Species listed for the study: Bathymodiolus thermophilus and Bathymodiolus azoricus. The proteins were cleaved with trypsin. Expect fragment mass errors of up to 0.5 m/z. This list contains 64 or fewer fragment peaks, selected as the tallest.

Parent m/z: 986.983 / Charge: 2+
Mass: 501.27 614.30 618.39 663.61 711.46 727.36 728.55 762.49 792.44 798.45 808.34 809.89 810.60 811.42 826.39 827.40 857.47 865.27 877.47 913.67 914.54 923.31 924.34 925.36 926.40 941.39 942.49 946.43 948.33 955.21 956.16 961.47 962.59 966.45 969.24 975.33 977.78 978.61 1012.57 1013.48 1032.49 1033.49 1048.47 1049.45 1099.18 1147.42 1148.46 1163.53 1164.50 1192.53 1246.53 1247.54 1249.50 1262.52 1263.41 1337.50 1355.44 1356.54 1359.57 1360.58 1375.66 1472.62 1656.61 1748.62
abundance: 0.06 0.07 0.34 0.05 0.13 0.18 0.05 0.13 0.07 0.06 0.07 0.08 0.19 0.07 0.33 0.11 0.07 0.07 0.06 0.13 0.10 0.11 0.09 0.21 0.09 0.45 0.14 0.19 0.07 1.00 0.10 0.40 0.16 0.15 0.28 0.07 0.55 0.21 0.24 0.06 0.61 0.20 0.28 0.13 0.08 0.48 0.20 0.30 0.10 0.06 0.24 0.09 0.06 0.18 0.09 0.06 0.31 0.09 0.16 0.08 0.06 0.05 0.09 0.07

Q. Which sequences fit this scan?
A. HSM(ox)ELLVDAPMDMGLGIK - near certain, 99%

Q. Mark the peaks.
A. 501.27 = b4 | 614.30 = b5 | 618.39 = y6 | 727.36 = b6 | 728.55 = b6+i | 792.44 = y15-H2O^2 | 798.45 = a7 | 808.34 = b7-H2O | 826.39 = b7 | 827.40 = b7+i | 857.47 = b16^2 | 923.31 = b8-H2O | 941.39 = b8 | 942.49 = b8+i | 961.47 = y9 | 962.59 = y9+i | 977.78 = parent-H2O^2 | 1012.57 = b9 | 1013.48 = b9+i | 1032.49 = y10 | 1033.49 = y10+i | 1147.42 = y11 | 1148.46 = y11+i | 1246.53 = y12 | 1247.54 = y12+i | 1337.50 = b12-H2O | 1355.44 = b12 | 1356.54 = b12+i | 1359.57 = y13 | 1360.58 = y13+i | 1472.62 = y14 | 1656.61 = b15

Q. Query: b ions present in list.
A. b4, b5, b6, b7, b8, b9, b12, b15 and b16.

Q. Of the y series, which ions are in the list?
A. y6, y9, y10, y11, y12, y13 and y14.

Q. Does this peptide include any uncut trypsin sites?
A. No, none.

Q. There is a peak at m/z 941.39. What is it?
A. The signal at m/z 941.39 corresponds to b8, namely the first 8 residues (HSMELLVD), charge 1+.